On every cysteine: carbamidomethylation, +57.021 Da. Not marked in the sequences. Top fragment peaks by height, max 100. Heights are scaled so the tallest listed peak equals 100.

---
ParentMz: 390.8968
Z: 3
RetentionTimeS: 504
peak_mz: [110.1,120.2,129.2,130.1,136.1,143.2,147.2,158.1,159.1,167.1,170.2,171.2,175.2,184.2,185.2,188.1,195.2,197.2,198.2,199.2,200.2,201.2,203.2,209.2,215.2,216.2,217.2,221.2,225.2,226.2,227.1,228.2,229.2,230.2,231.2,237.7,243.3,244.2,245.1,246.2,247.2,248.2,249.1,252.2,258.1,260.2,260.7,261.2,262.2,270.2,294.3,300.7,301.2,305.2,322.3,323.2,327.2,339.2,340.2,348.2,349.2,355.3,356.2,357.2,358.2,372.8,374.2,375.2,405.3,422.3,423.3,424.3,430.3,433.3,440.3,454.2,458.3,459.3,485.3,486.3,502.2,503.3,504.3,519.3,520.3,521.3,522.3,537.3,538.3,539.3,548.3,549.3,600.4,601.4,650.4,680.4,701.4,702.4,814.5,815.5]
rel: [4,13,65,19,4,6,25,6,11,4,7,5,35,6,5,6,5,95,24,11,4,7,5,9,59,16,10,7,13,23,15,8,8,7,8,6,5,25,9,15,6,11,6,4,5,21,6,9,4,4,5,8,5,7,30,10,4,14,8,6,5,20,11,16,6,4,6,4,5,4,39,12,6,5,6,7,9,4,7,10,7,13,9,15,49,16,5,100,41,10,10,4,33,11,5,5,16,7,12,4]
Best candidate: IDKLTPEQVK, secure
Formula: C52H91N13O17
Calculated mass: 1169.6656 Da
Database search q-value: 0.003
Protein match: Adenosylhomocysteinase (Nmar_0964, A9A2E9)
Residues: 399-408
Protein's organism: Nitrosopumilus maritimus
Precursor neutral mass: 1169.669 Da
Ions assigned: y1-H2O+ = 129.2, y1+ = 147.2, y2+ = 246.2, y5++ = 300.7, b3-H2O+ = 339.2, b3+ = 357.2, y3+ = 374.2, y4-H2O+ = 485.3, y4-NH3+ = 486.3, y4+ = 503.3, y5+ = 600.4, y5+ iso1 = 601.4, y6+ = 701.4, y6+ iso1 = 702.4, y7+ = 814.5, y7+ iso1 = 815.5

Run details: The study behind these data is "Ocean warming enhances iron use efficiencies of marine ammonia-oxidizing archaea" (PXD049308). Sample from Nitrosopumilus maritimus SCM1. Conditions of this sample: strain: SCM1; material: whole cells; medium: trace metal clean medium with 1 mM ammonia. The protein sample was treated with trypsin for digestion. Analysis was carried out on Orbitrap Fusion. Fragments were measured at unit resolution, so match them within 0.5 m/z.